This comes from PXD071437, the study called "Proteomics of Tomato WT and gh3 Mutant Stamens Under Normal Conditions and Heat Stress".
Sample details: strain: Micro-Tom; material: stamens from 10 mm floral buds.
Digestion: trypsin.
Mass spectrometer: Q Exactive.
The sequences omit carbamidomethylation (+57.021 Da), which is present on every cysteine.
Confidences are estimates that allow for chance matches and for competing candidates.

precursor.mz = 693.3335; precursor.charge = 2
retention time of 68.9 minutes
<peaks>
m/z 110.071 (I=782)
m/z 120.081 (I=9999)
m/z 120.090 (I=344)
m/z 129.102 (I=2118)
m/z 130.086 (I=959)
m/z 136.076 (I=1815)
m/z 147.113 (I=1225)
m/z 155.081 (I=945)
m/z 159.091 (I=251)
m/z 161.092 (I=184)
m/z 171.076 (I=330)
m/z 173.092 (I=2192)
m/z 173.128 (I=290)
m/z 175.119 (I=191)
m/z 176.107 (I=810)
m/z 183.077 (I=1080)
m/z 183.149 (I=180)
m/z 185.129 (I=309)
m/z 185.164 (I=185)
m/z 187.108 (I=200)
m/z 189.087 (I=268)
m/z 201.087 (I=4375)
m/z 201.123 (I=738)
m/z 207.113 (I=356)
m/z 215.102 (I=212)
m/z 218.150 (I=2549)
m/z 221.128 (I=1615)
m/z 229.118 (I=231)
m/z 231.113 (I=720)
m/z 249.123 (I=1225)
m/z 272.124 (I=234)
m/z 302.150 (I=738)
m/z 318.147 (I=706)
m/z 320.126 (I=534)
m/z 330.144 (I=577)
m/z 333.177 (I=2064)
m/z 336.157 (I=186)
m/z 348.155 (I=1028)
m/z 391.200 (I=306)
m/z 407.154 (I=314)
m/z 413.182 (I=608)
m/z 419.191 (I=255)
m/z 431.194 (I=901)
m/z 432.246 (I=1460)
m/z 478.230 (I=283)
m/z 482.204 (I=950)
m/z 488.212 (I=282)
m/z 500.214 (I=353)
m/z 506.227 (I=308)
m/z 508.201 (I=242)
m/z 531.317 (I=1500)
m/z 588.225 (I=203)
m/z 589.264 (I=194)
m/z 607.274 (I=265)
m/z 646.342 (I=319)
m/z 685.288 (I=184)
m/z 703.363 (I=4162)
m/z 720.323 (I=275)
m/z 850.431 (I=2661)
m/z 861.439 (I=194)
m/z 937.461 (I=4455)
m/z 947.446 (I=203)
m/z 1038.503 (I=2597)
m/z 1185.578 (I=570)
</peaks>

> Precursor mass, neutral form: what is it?
It comes to 1384.652 Da, via (m/z − 1.00728) × 2.

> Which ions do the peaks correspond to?
147.113 y1, 218.150 y2, 333.177 y3, 432.246 y4, 531.317 y5, 646.342 y6, 703.363 y7, 850.431 y8, 937.461 y9, 1038.503 y10, 1185.578 y11, 201.087 b2, 348.155 b3, 129.102 y1-H2O, 130.086 y1-NH3, 201.123 y2-NH3, 183.077 b2-H2O, 330.144 b3-H2O, 431.194 b4-H2O, 173.092 a2, 161.092 int(TS-CO), 171.076 int(TS-H2O), 187.108 int(DV-CO), 189.087 int(TS), 215.102 int(DV), 221.128 int(FT-CO), 231.113 int(FT-H2O), 249.123 int(FT), 272.124 int(GDV), 318.147 int(FTS-H2O), 320.126 int(FGD), 336.157 int(FTS), 407.154 int(SFGD), 419.191 int(FGDV), 120.081 immonium F

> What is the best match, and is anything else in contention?
EAFTSFGDVVDAK (very high)